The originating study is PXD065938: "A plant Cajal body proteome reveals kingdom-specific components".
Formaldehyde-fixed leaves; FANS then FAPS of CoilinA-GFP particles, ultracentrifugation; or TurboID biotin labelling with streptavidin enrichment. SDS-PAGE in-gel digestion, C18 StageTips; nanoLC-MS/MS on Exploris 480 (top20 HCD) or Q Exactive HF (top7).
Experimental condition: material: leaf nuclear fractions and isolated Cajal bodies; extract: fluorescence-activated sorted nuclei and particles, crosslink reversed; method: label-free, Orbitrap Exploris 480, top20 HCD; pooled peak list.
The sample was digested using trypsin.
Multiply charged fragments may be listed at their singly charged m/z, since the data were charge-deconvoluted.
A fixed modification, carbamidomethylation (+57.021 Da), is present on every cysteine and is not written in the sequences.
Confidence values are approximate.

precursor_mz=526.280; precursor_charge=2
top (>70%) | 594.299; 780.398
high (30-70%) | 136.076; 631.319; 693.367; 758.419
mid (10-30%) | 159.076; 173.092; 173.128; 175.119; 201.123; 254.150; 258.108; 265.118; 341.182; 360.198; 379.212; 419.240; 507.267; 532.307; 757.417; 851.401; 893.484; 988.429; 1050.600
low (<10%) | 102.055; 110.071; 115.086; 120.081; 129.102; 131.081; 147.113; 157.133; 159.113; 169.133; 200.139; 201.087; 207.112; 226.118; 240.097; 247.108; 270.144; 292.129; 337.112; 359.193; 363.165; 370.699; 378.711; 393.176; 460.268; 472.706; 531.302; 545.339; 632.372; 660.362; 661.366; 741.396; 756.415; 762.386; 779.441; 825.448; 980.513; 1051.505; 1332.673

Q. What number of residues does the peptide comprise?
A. Residue count: 10.

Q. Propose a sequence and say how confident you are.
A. ASLSVSFGQR
Assignment confidence: secure, 99%

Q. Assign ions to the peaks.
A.
ion	m/z
y7	780.398
y5	594.299
y6	693.367
y8	893.484
b3-H2O	254.150
int. SL-CO	173.128
y1	175.119
y4	507.267
b2	159.076
int. SL	201.123
b4-H2O	341.182
y3	360.198
a2	131.081
imm(F)	120.081
int. SFG	292.129
y7-H2O	762.386
b4	359.193
y9	980.513